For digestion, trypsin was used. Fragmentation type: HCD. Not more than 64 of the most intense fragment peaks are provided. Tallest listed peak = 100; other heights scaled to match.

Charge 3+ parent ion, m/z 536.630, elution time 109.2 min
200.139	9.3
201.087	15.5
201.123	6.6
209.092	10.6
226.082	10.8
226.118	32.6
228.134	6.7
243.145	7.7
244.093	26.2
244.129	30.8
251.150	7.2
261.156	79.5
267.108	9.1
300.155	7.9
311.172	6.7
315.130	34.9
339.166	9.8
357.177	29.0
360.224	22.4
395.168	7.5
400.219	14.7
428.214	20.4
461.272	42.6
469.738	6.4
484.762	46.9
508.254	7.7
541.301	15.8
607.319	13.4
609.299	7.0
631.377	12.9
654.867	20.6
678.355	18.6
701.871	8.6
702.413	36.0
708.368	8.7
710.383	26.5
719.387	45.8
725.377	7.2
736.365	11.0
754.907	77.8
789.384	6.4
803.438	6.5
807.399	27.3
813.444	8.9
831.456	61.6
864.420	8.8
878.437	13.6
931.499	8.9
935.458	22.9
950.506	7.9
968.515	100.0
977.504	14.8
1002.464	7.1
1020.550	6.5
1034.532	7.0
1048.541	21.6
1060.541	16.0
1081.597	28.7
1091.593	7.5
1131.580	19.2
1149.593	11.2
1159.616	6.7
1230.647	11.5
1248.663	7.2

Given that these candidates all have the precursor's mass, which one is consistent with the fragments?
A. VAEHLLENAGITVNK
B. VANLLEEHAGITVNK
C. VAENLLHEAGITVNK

Choose C, VAENLLHEAGITVNK. Series b and y, matched ions: 12 for A, 12 for B and 17 for C.

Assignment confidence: 99%
Assigned peaks:
| m/z | ion |
|---|---|
| 261.156 | y2+ |
| 360.224 | y3+ |
| 461.272 | y4+ |
| 631.377 | y6+ |
| 702.413 | y7+ |
| 831.456 | y8+ |
| 968.515 | y9+ |
| 484.762 | y9++ |
| 1081.597 | y10+ |
| 541.301 | y10++ |
| 654.867 | y12++ |
| 719.387 | y13++ |
| 754.907 | y14++ |
| 300.155 | b3+ |
| 977.504 | b9+ |
| 1034.532 | b10+ |
| 1248.663 | b12+ |
| 243.145 | y2-H2O+ |
| 244.129 | y2-NH3+ |
| 813.444 | y8-H2O+ |
| 950.506 | y9-H2O+ |
| 710.383 | y13-H2O++ |
| 1230.647 | b12-H2O+ |
| 200.139 | internal NL-CO |
| 201.087 | internal AE |
| 201.123 | internal TV |
| 226.082 | internal EN-H2O |
| 228.134 | internal NL |
| 244.093 | internal EN |
| 251.150 | internal LH |
| 267.108 | internal HE |
| 315.130 | internal AEN |
| 339.166 | internal ENL-H2O |
| 357.177 | internal ENL |
| 395.168 | internal HEAG |
| 428.214 | internal AENL |